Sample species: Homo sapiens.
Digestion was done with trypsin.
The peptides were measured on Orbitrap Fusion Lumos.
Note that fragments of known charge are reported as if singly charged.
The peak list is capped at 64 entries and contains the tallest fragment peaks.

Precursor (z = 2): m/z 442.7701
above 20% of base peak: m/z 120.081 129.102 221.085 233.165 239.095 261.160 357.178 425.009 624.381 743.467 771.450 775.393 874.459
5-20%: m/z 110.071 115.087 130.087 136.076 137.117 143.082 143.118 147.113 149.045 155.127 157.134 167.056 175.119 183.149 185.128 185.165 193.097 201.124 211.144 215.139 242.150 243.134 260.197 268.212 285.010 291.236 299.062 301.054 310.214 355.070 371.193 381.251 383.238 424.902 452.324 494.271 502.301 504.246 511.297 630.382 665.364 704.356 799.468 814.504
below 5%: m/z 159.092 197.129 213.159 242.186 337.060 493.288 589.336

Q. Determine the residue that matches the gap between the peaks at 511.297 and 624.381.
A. A gap of 113.084 fits leucine or isoleucine (L/I), residue mass 113.084.

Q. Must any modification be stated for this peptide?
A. Yes. Mods: a heavy SILAC label on K7.

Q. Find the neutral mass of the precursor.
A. M = (m/z − 1.00728) × 2 = 883.526 Da.

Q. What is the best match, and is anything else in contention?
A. IFLQDIK(+8) (0.99)

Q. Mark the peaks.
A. y1 155.127 | y2 268.212 | y3 383.238 | y4 511.297 | y5 624.381 | y6 771.450 | b2 261.160 | b4 502.301 | y1-18 137.117 | y4-18 493.288 | y4-17 494.271 | a2 233.165 | internal LQD 357.178 | internal FLQD 504.246 | imm(F) 120.081

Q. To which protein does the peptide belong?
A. Ferritin heavy chain (FTH1, P02794), residues 81 to 87.

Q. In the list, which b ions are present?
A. b2 and b4.

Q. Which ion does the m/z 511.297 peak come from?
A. Assignment for m/z 511.297: y4, i.e. the last 4 residues (QDIK), charge 1+.